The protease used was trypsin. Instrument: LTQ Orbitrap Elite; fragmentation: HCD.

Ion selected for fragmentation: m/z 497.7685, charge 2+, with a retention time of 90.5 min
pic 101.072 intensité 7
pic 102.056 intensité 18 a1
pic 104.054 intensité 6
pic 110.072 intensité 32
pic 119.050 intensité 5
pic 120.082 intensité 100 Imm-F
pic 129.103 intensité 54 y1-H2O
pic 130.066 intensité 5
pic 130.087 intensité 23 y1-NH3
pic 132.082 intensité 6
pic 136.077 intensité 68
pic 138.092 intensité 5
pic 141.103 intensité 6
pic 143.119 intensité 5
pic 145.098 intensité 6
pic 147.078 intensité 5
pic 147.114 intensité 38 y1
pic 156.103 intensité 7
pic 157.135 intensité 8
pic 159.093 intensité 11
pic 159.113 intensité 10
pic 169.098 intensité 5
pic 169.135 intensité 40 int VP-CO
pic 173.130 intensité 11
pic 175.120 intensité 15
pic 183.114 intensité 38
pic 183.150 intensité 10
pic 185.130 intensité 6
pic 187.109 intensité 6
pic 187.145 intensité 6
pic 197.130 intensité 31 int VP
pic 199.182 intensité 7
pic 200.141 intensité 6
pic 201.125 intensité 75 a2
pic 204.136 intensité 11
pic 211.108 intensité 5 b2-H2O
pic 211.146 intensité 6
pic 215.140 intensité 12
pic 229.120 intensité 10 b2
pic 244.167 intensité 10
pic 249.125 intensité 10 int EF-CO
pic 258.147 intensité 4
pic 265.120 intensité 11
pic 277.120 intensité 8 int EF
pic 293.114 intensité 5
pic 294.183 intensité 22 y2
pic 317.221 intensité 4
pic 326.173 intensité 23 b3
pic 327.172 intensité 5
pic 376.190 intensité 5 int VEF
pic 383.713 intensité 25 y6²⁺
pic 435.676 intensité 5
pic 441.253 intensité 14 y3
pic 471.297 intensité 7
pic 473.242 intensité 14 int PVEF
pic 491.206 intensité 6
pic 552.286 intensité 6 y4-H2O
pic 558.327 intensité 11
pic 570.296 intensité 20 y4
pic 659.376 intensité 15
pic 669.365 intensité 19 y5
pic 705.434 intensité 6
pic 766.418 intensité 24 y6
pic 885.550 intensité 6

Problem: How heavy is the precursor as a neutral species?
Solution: Evaluating 2 × (m/z − 1.00728) gives 993.522 Da.

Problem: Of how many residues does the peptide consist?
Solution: It has 8 residues.

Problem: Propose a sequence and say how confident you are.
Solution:
  EVPVEFFK (confidence 0.99)

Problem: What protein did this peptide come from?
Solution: Translocon subunit (CAALFM_C306750WA, A0A1D8PKK1), residues 11 to 18.

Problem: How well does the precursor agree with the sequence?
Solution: We calculate m/z 497.7658, so the error is +5.3 ppm.

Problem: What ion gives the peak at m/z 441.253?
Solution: Ion y3 is the peak at m/z 441.253: the last 3 residues (FFK), charge 1+.